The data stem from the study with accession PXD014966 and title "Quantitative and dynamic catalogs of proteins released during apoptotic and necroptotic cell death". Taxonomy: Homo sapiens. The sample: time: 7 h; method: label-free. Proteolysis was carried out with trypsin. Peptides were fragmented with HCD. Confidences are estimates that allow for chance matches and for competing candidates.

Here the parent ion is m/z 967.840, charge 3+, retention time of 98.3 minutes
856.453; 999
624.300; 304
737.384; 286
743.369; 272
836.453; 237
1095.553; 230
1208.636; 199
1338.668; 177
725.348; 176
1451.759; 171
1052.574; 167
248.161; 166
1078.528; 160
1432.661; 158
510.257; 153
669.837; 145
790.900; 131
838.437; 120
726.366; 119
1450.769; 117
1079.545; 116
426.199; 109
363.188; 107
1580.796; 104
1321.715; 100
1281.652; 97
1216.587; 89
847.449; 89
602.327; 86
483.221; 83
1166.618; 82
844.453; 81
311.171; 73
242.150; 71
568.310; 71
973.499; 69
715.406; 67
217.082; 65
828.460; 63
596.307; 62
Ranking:
- TLNREEIPVNDGIELLQMVLNFDTK (confidence 99%)
Chemical formula: C127H209N33O42S; Share of listed intensity explained: 83%; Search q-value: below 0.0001; Protein match: Exportin-5 (XPO5, Q9HAV4); Position in protein: 520-544; Species: Homo sapiens; Residues whose order the peaks leave open: T1-E6, P8-V9, Q17-M18, T24-K25
Assignments:
internal-DT 217.082
internal-LQ 242.150
y2 248.161
b3-H2O 311.171
y3 363.188
internal-PVND 426.199
internal-PVNDG 483.221
y4 510.257
internal-PVNDGI 596.307
y5 624.300
b12++ 669.837
y6 737.384
b6 743.369
b14++ 790.900
a7 828.460
y7 836.453
b7-H2O 838.437
b15++ 847.449
b7 856.453
b9 1052.574
y9-NH3 1078.528
y9 1095.553
b10 1166.618
y10 1208.636
b11 1281.652
y11 1321.715
b12 1338.668
y12 1450.769
b13 1451.759
b14 1580.796